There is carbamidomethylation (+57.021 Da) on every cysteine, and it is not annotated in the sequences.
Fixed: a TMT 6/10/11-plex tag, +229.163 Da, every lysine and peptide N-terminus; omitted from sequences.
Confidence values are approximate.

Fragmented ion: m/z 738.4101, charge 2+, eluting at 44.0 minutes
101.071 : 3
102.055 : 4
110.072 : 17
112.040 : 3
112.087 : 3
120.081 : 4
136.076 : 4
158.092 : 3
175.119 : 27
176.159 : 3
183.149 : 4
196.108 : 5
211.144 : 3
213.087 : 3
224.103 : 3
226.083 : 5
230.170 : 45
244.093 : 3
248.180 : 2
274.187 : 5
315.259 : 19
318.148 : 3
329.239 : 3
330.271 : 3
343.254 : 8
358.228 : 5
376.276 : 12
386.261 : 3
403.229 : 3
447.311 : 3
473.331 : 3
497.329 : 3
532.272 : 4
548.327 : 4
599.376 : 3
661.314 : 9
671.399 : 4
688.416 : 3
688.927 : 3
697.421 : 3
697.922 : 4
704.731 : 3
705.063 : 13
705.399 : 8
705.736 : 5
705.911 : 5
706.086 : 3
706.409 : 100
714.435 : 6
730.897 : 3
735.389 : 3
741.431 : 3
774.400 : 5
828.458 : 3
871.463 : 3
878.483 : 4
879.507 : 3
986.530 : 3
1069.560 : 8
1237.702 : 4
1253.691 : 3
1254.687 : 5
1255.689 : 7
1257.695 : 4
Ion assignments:
175.119	y1+ +R
403.229	y3+ +ID
741.431	y6+ +PLQ
828.458	y7+ +S
986.530	y9+ +GT
343.254	b1+ +I
735.389	b5+
158.092	y1-NH3+
1069.560	y10-CH4SO+
1237.702	b10-CH4SO+
315.259	a1+
706.409	parent-CH4SO++
101.071	imm(Q)
112.087	imm(R-NH3)
230.170	tag ion
ID: IM[+15.9949]GTSPLQIDR
Reliability: 0.99
Alternatives: -
PTMs: oxidation on M2 | Monoisotopic mass: 1474.8017 Da | Error: +2.7 ppm | Share of listed intensity explained: 51% | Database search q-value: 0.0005 | Taxon: Mus musculus | Order not shown by the fragments: G3-T4, P6-Q8, I9-D10

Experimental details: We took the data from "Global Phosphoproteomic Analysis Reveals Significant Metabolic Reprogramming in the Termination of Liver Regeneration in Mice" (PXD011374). This sample is of Mus musculus origin. The sample: material: liver; extract: phosphopeptides (IMAC enrichment). Digestion of the proteins employed trypsin. Instrument = Q Exactive Plus; fragmentation = HCD.